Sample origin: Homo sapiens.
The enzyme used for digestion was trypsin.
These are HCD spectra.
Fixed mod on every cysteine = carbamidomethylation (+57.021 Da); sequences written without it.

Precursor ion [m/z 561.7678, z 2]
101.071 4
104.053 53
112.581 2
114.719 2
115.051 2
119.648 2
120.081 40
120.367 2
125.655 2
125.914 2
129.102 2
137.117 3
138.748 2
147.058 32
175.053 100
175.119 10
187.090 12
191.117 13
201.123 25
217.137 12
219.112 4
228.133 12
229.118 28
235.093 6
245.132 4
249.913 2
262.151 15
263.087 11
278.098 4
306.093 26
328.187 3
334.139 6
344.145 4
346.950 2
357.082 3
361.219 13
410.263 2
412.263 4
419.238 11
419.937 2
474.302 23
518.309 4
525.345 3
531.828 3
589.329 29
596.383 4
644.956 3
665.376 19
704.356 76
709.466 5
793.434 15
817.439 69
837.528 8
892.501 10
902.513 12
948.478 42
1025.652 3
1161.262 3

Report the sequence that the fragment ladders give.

Precursor neutral mass is 1121.521 Da (m/z 561.7678, charge state 2+).

y series, C-terminal end first, starting from the mass of water plus a proton (19.018):
y1 175.119: +156.101 = R
y2 262.151: +87.032 = S
y3 361.219: +99.068 = V
y4 474.302: +113.083 = L/I
y5 589.329: +115.027 = D
y6 704.356: +115.027 = D
y7 817.439: +113.083 = L/I
y8 948.478: +131.039 = M
MH+ - last y ion: 174.05 = tentatively S + S

Series: b; read from: N-terminus; start: a proton (1.007):
b ion 175.053: +174.046 = tentatively S + S
b ion 306.093: +131.040 = M

These steps get as far as {174.046}MLDDLVSR, leaving the gaps open. L stands for leucine or isoleucine, which have the same mass.

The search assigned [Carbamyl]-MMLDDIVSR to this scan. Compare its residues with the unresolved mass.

[Carbamyl]-M weighs 174.046, for the gap of 174.046.
Peptide mass: 1121.521 Da (calculated).

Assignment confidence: 99%
Assignments: 104.053 (M immonium); 147.058 (a1); 175.053 (b1); 175.119 (y1); 201.123 (internal-LD-CO); 217.137 (internal-ML-CO); 229.118 (internal-LD); 245.132 (internal-ML); 262.151 (y2); 278.098 (a2); 306.093 (b2); 328.187 (internal-DIV); 344.145 (internal-LDD); 361.219 (y3); 474.302 (y4); 589.329 (y5); 704.356 (y6); 817.439 (y7); 948.478 (y8)